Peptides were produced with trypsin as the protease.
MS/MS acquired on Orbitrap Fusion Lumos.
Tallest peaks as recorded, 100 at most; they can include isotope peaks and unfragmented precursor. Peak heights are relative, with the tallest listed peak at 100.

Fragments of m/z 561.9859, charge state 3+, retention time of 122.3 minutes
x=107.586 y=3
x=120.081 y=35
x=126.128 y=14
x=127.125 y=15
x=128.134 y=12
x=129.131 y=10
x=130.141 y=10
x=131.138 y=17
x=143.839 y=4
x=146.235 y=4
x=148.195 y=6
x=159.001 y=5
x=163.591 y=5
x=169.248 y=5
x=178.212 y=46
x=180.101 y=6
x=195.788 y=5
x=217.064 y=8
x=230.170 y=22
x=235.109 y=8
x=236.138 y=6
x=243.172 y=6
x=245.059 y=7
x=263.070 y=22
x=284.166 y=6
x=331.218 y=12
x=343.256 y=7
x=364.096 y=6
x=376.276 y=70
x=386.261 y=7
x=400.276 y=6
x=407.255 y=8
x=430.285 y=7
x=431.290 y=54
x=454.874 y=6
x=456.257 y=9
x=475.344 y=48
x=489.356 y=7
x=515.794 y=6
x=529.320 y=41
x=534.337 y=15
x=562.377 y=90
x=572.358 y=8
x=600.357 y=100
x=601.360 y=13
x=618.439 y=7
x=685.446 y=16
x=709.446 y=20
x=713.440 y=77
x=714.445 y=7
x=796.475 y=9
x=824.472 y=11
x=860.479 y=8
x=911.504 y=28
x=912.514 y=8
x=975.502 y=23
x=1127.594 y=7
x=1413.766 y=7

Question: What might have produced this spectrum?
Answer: (tmt)-LGEALM(ox)DFSVK(tmt) (99%)

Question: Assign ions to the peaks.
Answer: immonium F 120.081, reporter ion 126.128, reporter ion 127.125, reporter ion 128.134, reporter ion 129.131, reporter ion 130.141, reporter ion 131.138, tag ion 230.170, int. FS 235.109, int. M(ox)D 263.070, b1 343.256, y1 376.276, b2 400.276, y2 475.344, b3 529.320, a4 572.358, b4 600.357, b4 M+1 601.360, a5 685.446, y4 709.446, b5 713.440, b5 M+1 714.445, b6-CH4SO 796.475, y5 824.472, b6 860.479, b7-CH4SO 911.504, b7-CH4SO M+1 912.514, b7 975.502